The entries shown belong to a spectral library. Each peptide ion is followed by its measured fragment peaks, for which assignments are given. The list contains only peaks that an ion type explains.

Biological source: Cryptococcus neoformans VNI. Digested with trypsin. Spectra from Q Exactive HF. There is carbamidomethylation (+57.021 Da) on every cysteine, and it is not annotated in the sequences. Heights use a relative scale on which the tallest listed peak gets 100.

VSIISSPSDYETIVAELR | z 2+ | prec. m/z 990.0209
70.066 3 imm(P)
72.082 8 imm(V)
86.097 72 imm(L/I)
173.129 3 int SI-CO
175.119 10 y1
187.107 12 b2
199.180 9 int II-CO
201.123 10 int SI
227.175 3 int II
282.181 100 b3-H2O
288.203 13 y2
296.196 6 int SII-H2O
300.192 79 b3
314.206 11 int SII
385.280 32 a4
395.266 4 b4-H2O
401.238 8 int SIIS
413.275 31 b4
417.245 12 y3
482.296 14 b5-H2O
488.282 29 y4
500.308 12 b5
569.328 23 b6-H2O
696.855 4 y12++
P(correct): 0.99

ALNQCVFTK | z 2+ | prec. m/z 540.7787
72.081 20 imm(V)
74.061 4 imm(T)
84.045 3 imm(Q-NH3)
84.081 4 imm(K-NH3)
86.097 59 imm(L/I)
87.056 14 imm(N)
101.071 4 imm(Q)
120.081 3 imm(F)
129.102 14 y1-H2O
130.086 7 y1-NH3
147.113 20 y1
157.133 100 a2
185.128 41 b2
200.138 2 int LN-CO
228.134 3 int LN
230.149 3 y2-H2O
243.109 9 int NQ
248.160 14 y2
299.171 4 b3
395.229 17 y3
403.138 2 int NQC
448.718 4 y7++
494.297 5 y4
502.207 2 int NQCV
505.260 3 y8++
532.262 2 precursor-NH3++
654.328 13 y5
782.384 6 y6
896.424 7 y7
P(correct): 0.99

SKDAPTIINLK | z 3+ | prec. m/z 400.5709
60.045 5 a1
70.066 45 imm(P)
74.061 9 y1++
84.081 14 imm(K-NH3)
86.097 100 imm(L/I)
87.056 2 imm(N)
129.102 28 y1-H2O
130.086 5 y1-NH3
147.113 11 y1
159.076 3 int DA-CO
166.086 3 b3++
187.071 3 int DA
198.123 2 b2-H2O
199.107 2 b2-NH3
200.139 3 int IN-CO
216.134 5 b2
228.134 11 int IN
244.165 5 y4++
250.129 3 b5++
260.196 9 y2
291.647 2 b6-H2O++
300.652 2 b6++
300.707 3 y5++
313.149 2 b3-H2O
331.160 3 b3
341.217 6 int IIN
348.189 2 b7-H2O++
357.212 4 y3-NH3
374.239 17 y3
384.186 2 b4-H2O
385.171 2 b4-NH3
390.752 2 y7-H2O++
394.567 25 precursor-H2O+++
402.197 17 b4
483.783 2 y9-H2O++
487.323 44 y4
499.250 3 b5
582.287 10 b6-H2O
600.297 9 b6
600.407 14 y5
701.455 2 y6
P(correct): 0.99

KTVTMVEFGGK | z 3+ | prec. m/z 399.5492
72.081 100 imm(V)
74.061 5 y1++
84.045 5 imm(E-H2O)
84.081 17 imm(K-NH3)
87.056 2 int GG-CO
102.055 16 imm(E)
104.053 16 imm(M)
115.051 2 int GG
120.081 21 imm(F)
129.102 18 y1-H2O
130.086 4 y1-NH3
147.113 9 y1
173.129 4 int TV-CO
201.124 3 int TV
204.135 5 y2
229.119 2 int VE
261.157 17 y3
408.224 16 y4
412.255 7 b4-H2O
430.266 9 b4
519.257 7 y5-H2O
537.267 12 y5
543.295 3 b5-H2O
561.306 12 b5
636.333 5 y6
P(correct): 0.99

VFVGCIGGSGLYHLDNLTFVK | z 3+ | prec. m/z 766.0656
72.081 48 imm(V)
84.081 2 imm(K-NH3)
86.097 35 imm(L/I)
120.081 33 imm(F)
129.102 5 y1-H2O
130.086 2 y1-NH3
133.043 4 imm(C(cam))
136.076 4 imm(Y)
147.113 10 y1
157.097 2 int VG
215.139 3 int LT
218.059 4 int GC
219.149 80 a2
229.118 2 int LD
246.181 6 y2
247.144 100 b2
304.166 2 int FVG
317.127 11 int VGC
331.143 3 int GCI
346.212 9 b3
375.240 1 y3-H2O
393.249 4 y3
403.234 3 b4
430.213 2 int VGCI
464.195 2 int FVGC
494.296 3 y4
535.265 2 a5
563.265 2 b5
676.347 2 b6
782.411 3 y14++
810.922 4 y15++
811.422 5 y15++ iso1
P(correct): 0.99

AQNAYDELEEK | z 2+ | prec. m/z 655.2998
84.081 3 imm(K-NH3)
86.097 10 imm(L/I)
87.056 5 imm(N)
88.040 4 imm(D)
101.071 3 imm(Q)
129.102 8 y1-H2O
130.086 3 y1-NH3
136.076 4 imm(Y)
147.113 10 y1
158.092 4 int NA-CO
172.108 6 a2
183.077 41 b2-NH3
186.088 6 int NA
200.103 100 b2
215.139 10 int EL-CO
243.110 3 int QN
243.134 5 int EL
258.144 3 y2-H2O
276.155 9 y2
297.119 5 b3-NH3
314.146 17 b3
349.150 2 int NAY
357.188 5 a4
368.157 5 b4-NH3
385.183 16 b4
405.198 5 y3
518.281 4 y4
548.248 2 b5
647.326 4 y5
762.351 8 y6
925.413 6 y7
P(correct): 0.99